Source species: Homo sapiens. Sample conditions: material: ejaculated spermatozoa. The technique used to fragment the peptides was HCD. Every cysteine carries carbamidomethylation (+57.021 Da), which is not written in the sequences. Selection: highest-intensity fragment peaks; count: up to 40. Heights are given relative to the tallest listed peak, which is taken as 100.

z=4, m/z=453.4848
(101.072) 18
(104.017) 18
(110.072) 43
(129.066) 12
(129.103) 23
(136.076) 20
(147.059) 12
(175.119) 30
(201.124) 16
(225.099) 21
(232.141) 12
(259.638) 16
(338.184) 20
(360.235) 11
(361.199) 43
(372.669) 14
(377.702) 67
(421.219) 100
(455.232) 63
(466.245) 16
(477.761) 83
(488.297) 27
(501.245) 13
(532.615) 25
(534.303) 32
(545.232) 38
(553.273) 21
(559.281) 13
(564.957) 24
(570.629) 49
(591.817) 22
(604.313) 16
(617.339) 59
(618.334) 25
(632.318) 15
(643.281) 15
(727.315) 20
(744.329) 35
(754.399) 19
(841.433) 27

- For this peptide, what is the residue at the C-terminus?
  Arginine, symbol R.

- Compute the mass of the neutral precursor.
  1809.910 Da, found by subtracting 1.00728 from the m/z and multiplying the difference by 4.

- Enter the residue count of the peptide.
  A total of 15 residues.

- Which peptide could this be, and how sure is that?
  - TNREQDLLSHEQKGR: near certain, 99%

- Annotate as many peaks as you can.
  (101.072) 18 imm Q
(104.017) 18 unknown
(110.072) 43 imm H
(129.066) 12 unknown
(129.103) 23 unknown
(136.076) 20 unknown
(147.059) 12 unknown
(175.119) 30 y1
(201.124) 16 internal LS
(225.099) 21 internal SH
(232.141) 12 y2
(259.638) 16 unknown
(338.184) 20 internal LSH
(360.235) 11 y3
(361.199) 43 unknown
(372.669) 14 b6++
(377.702) 67 y6++
(421.219) 100 y7++
(455.232) 63 unknown
(466.245) 16 unknown
(477.761) 83 y8++
(488.297) 27 y4
(501.245) 13 b4
(532.615) 25 y13+++
(534.303) 32 y9++
(545.232) 38 unknown
(553.273) 21 unknown
(559.281) 13 unknown
(564.957) 24 unknown
(570.629) 49 y14+++
(591.817) 22 y10++
(604.313) 16 p+++
(617.339) 59 y5
(618.334) 25 unknown
(632.318) 15 unknown
(643.281) 15 unknown
(727.315) 20 unknown
(744.329) 35 b6
(754.399) 19 y6
(841.433) 27 y7